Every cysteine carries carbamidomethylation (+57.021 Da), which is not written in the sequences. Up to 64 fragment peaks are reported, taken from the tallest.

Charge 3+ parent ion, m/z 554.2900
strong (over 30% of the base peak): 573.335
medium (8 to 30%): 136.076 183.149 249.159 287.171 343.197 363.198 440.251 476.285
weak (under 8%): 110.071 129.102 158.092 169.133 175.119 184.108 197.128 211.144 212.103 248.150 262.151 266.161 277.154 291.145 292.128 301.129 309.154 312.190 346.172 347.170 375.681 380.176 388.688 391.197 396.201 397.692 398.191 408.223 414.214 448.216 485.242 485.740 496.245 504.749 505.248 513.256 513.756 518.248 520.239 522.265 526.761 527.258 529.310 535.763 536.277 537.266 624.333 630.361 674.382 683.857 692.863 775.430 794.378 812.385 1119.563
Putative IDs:
* NDLAKTENTTPITSR	99%
Molecular formula: C68H117N21O27
Error: +3.2 ppm
Share of listed intensity explained: 49%
Bonds covered: 9 of 14
Source protein: Nucleoside diphosphate-linked moiety X motif 6 (NUDT6, P53370)
Protein positions: 252-266
Marked peaks:
158.09	y1-NH3
175.12	y1
183.15	internal PI-CO
211.14	internal PI
262.15	y2
287.17	y5++
312.19	internal TPI
346.17	y3-NH3
363.20	y3
476.29	y4
535.76	b10-H2O++
573.34	y5
624.33	y11++
674.38	y6
775.43	y7
1119.56	y10

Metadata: The sample comes from Homo sapiens. Fragmentation technique: HCD.